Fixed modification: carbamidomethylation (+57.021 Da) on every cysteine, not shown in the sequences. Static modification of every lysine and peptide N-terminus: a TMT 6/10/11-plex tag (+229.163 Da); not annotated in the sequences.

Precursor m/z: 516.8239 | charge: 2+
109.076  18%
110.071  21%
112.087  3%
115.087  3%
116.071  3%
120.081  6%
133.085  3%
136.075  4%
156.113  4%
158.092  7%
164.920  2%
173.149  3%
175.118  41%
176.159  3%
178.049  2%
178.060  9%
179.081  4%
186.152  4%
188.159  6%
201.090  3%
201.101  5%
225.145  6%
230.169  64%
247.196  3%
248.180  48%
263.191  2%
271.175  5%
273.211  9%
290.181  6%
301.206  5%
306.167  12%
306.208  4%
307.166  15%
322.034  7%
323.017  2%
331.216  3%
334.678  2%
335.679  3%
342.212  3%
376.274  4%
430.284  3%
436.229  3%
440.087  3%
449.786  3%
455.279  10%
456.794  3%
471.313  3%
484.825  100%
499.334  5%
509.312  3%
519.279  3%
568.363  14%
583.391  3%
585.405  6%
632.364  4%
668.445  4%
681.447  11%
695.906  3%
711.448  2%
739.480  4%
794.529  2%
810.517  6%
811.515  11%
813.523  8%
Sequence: AM[Oxidation]AILLR
Confidence: 90%
Elemental formula: C43[13C]4H86N11[15N]O11S
Calculated monoisotopic mass: 1031.6364 Da
Share of listed intensity explained: 50%
Bonds covered: 5 of 6
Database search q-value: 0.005
Protein's organism: Mus musculus
Neutral mass: 1031.633 Da
Order taken from the database: none
Peak annotations:
imm. R-NH3 112.087
y(1)-NH3 158.092
y(1) 175.118
intact tag 230.169
y(2)-NH3 271.175
a(1) 273.211
b(1) 301.206
b(3)-CH4SO 455.279
parent-CH4SO++ 484.825
b(3) 519.279
b(4)-CH4SO 568.363
y(5) 585.405
b(4) 632.364
y(6)-CH4SO 668.445
b(5)-CH4SO 681.447
b(6)-CH4SO 794.529

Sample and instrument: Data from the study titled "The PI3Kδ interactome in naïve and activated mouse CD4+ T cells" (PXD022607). The sample was prepared from Mus musculus. enzyme=trypsin. The instrument was Q Exactive Plus, and the fragmentation method was HCD.